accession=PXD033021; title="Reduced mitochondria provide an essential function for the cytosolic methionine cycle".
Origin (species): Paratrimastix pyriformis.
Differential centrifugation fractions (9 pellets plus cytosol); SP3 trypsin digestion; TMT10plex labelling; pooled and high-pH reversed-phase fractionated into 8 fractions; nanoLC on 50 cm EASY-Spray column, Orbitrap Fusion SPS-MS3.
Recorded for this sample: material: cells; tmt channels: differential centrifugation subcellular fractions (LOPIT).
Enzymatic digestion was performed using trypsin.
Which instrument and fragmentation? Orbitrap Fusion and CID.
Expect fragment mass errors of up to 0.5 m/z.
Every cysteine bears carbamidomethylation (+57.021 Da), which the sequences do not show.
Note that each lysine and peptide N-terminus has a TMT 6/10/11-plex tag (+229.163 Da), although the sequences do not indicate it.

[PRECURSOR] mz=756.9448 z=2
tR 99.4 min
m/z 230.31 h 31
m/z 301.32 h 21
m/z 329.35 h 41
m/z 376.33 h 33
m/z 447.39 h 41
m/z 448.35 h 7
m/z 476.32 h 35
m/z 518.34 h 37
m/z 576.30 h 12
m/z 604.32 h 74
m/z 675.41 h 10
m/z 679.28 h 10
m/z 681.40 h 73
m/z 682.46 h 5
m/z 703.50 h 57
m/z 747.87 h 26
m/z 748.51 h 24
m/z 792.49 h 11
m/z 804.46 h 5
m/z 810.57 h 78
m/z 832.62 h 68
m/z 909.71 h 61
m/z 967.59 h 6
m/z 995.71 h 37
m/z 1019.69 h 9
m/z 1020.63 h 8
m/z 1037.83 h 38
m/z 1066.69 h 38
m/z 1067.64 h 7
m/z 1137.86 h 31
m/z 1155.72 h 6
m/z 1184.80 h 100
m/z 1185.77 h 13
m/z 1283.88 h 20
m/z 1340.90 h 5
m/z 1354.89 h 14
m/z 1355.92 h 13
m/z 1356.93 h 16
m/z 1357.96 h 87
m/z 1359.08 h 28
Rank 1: VFQVEYAAK [high]
Elemental formula: C66[13C]8H115N13[15N]2O18; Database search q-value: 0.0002; Protein match: Proteasome subunit alpha type-3 (PAPYR_10612, A0ABQ8U9T7); Protein positions: 22-30; Measured neutral mass: 1511.875 Da
Interpreted peaks: a1 301.32; b1 329.35; y1 376.33; y2 447.39; b2 476.32; y3 518.34; a3 576.30; b3 604.32; y4 681.40; y4 iso1 682.46; b4 703.50; precursor-H2O^2+ 747.87; y5-H2O 792.49; a5 804.46; y5 810.57; b5 832.62; y6 909.71; a6 967.59; b6 995.71; y7-H2O 1019.69; y7 1037.83; b7 1066.69; b7 iso1 1067.64; b8 1137.86; y8 1184.80; y8 iso1 1185.77